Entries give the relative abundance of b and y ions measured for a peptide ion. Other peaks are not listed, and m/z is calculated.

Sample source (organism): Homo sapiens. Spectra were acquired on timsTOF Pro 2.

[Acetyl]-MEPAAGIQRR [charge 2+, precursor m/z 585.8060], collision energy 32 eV
303.101 692 b2
459.279 907 y3
471.191 645 b4
629.384 953 y5
700.421 738 y6
771.458 645 y7
868.511 999 y8
996.493 154 b9
997.554 569 y9

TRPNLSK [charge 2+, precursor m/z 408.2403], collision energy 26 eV
234.145 410 y2
258.156 128 b2
347.229 471 y3
355.209 236 b3
461.272 67 y4
469.252 983 b4
558.325 328 y5
582.336 645 b5
669.368 999 b6
714.426 51 y6

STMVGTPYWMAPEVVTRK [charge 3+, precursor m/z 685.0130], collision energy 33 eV
320.127 142 b3
404.262 106 y3
414.751 175 y7^2
419.196 191 b4
450.269 154 y8^2
476.217 48 b5
503.330 117 y4
515.789 347 y9^2
577.265 152 b6
602.398 133 y5
608.829 149 y10^2
674.318 117 b7
690.361 119 y11^2
731.441 25 y6
738.887 999 y12^2
789.411 200 y13^2
817.922 542 y14^2
828.494 507 y7
837.381 64 b8
867.456 565 y15^2
899.531 781 y8
932.976 154 y16^2
1023.460 140 b9
1030.571 138 y9
1216.651 260 y10
1379.714 25 y11
1476.767 78 y12

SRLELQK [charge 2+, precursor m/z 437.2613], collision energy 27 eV
244.140 178 b2
357.224 89 b3
388.255 294 y3
486.267 900 b4
517.298 226 y4
599.351 999 b5
630.382 229 y5
727.410 605 b6

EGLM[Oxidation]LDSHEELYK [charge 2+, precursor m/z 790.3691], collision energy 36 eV
300.155 381 b3
310.176 195 y2
423.260 999 y3
447.191 533 b4
552.303 500 y4
560.275 186 b5
675.302 372 b6
681.345 85 y5
762.334 305 b7
818.404 85 y6
905.436 390 y7
1020.463 466 y8
1028.435 229 b9
1133.547 406 y9
1157.478 203 b10
1270.562 203 b11
1280.583 220 y10
1433.625 229 b12

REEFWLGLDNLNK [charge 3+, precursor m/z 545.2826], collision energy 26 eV
374.240 235 y3
374.674 295 b5^2
415.194 201 b3
443.753 333 y8^2
488.283 295 y4
516.269 367 b8^2
562.262 452 b4
603.310 465 y5
716.394 256 y6
744.367 158 b12^2
748.341 999 b5
773.415 858 y7
861.425 47 b6
886.499 299 y8
918.447 504 b7
1260.601 154 b10